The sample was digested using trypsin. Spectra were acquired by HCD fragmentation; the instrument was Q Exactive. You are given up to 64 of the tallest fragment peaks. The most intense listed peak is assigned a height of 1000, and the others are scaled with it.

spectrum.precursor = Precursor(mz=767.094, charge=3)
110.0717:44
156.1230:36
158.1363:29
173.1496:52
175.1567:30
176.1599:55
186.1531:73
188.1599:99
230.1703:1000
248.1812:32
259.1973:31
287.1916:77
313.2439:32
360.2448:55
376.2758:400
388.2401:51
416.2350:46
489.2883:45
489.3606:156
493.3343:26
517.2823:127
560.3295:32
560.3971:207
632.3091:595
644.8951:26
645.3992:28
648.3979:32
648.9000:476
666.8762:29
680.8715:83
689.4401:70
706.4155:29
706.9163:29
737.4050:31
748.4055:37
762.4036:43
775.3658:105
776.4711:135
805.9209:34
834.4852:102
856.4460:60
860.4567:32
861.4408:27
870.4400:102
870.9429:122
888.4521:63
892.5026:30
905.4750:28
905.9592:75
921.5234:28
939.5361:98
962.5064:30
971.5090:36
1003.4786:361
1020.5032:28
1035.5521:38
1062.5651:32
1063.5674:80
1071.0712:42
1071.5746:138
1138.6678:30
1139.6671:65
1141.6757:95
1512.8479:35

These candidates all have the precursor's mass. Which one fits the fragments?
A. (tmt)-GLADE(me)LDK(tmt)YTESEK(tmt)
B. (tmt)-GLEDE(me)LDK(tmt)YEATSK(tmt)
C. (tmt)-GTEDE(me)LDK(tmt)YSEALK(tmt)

Answer: C, (tmt)-GTEDE(me)LDK(tmt)YSEALK(tmt).

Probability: 90%
Peak labels: 376.2758 = y1; 489.3606 = y2; 560.3971 = y3; 689.4401 = y4; 776.4711 = y5; 939.5361 = y6; 648.9000 = y7(2+); 706.4155 = y8(2+); 834.4852 = y10(2+); 287.1916 = b1; 388.2401 = b2; 517.2823 = b3; 632.3091 = b4; 775.3658 = b5; 888.4521 = b6; 1003.4786 = b7; 680.8715 = b8(2+); 762.4036 = b9(2+); 805.9209 = b10(2+); 870.4400 = b11(2+); 905.9592 = b12(2+); 962.5064 = b13(2+); 921.5234 = y6-H2O; 861.4408 = b11-H2O(2+); 259.1973 = a1; 360.2448 = a2; 489.2883 = a3; 860.4567 = a6; 737.4050 = internal K(tmt)YSE; 230.1703 = tag ion; 706.9163 = y8(2+) iso1; 870.9429 = b11(2+) iso1